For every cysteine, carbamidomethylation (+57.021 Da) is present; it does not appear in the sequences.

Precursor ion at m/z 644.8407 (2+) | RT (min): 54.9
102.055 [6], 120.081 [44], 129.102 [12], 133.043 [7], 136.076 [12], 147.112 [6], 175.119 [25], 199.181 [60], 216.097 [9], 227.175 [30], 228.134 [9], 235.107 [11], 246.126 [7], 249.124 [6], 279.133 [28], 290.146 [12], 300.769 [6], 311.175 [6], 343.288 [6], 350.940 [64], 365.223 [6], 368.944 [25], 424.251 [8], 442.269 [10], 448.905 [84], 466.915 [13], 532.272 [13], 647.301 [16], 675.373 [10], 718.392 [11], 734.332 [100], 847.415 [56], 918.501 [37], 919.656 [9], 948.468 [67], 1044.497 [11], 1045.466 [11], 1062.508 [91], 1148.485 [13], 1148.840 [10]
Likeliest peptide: LLNTLSDLEDR
Chance of being right: 99%
Modified residues: none; Formula: C54H93N15O21; Precursor mass error: -0.2 ppm; Matched intensity: 54%; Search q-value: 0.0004; Measured neutral mass: 1287.667 Da; Stretches of unproven order: L8-E9
Annotated peaks:
y6	734.332
y9	1062.508
y8	948.468
a2	199.181
y7	847.415
b2	227.175
y1	175.119
y5	647.301
y4	532.272
y2	290.146
y9-H2O	1044.497
b4	442.269
internal-LN	228.134
internal-NT	216.097
b4-H2O	424.251
imm(E)	102.055

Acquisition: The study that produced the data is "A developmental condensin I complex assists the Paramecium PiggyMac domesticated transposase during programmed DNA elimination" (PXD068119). Sample: Paramecium tetraurelia. The digesting enzyme was trypsin. The instrument in this experiment was timsTOF Pro 2.